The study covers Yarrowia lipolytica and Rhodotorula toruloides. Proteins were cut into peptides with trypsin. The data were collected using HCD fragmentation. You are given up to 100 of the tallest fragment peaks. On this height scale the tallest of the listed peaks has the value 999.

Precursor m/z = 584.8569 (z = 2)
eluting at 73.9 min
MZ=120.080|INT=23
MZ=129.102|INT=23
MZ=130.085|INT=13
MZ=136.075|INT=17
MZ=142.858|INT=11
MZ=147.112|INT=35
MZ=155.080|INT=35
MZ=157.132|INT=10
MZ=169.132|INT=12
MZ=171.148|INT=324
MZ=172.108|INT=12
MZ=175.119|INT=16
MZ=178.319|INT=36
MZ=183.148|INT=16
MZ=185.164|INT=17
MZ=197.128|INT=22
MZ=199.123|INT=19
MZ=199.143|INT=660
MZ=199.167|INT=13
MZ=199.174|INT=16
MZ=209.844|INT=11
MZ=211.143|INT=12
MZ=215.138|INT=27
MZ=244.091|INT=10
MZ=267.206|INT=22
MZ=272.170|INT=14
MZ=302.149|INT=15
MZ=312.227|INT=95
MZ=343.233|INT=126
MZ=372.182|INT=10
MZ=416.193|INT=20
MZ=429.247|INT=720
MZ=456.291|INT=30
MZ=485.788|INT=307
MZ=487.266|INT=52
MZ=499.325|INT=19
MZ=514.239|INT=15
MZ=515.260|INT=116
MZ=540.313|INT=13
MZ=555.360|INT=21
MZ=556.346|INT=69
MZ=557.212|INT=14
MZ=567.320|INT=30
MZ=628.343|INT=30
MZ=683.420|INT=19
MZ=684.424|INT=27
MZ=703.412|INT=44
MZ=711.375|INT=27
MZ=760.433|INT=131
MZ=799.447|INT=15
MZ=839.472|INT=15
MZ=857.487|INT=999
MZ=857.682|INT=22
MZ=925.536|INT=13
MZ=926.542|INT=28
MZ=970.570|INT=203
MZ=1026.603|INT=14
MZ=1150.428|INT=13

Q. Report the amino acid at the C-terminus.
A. K = lysine.

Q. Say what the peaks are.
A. 147.112 y1 +K | 343.233 y3 +PV | 499.325 y5 +GV | 556.346 y6 +G | 703.412 y7 +F | 760.433 y8 +G | 857.487 y9 +P | 429.247 y9^2 | 970.570 y10 +L | 485.788 y10^2 | 199.143 b2 +VV | 312.227 b3 +L | 129.102 y1-H2O | 130.085 y1-NH3 | 171.148 a2 | 155.080 internal PG | 169.132 internal VP-CO | 183.148 internal LP-CO | 197.128 internal VP | 211.143 internal LP | 302.149 internal PGF | 416.193 internal PGFGG | 515.260 internal PGFGGV | 120.080 imm F

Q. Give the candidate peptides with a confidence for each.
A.
1) VVLPGFGGVPVK, 0.99

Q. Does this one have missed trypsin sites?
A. There are none.

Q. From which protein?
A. Chaperonin GroES (Rt10032_c09g3867, A0A511KHJ5, Rhodotorula toruloides), residues 74 to 85 (shared; other genes: 2).